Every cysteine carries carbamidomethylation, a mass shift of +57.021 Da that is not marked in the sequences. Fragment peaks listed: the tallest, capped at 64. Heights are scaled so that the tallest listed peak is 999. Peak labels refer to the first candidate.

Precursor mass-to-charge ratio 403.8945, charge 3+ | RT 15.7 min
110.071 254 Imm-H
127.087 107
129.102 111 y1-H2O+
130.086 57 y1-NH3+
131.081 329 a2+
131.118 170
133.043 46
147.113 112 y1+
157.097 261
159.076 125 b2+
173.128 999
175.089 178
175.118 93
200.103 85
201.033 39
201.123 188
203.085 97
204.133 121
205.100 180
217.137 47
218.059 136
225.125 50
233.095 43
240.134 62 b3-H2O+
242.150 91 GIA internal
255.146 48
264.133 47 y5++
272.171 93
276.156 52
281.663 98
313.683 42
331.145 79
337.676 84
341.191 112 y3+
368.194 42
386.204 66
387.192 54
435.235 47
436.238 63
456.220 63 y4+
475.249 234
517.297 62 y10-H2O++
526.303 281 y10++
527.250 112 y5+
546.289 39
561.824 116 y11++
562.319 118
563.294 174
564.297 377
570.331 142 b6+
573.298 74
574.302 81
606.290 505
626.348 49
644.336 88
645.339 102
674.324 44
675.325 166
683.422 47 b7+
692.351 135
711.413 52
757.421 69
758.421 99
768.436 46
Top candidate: SAVRVGIADGHK
How sure: 99%
Mods: none; Mass error: -0.7 ppm; From protein: ATP-dependent 6-phosphofructokinase, platelet type (Pfkp, Q9WUA3); Organism: Mus musculus; Precursor neutral mass: 1208.662 Da

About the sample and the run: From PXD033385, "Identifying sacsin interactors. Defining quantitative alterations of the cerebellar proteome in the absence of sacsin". Organisms in this study: Homo sapiens and Mus musculus. Sample conditions: strain: C57BL/6; material: cerebellum; genotype: wild type; extract: whole tissue lysate (8 M urea); method: Orbitrap Exploris 480. Digest: trypsin. Dissociation method: HCD.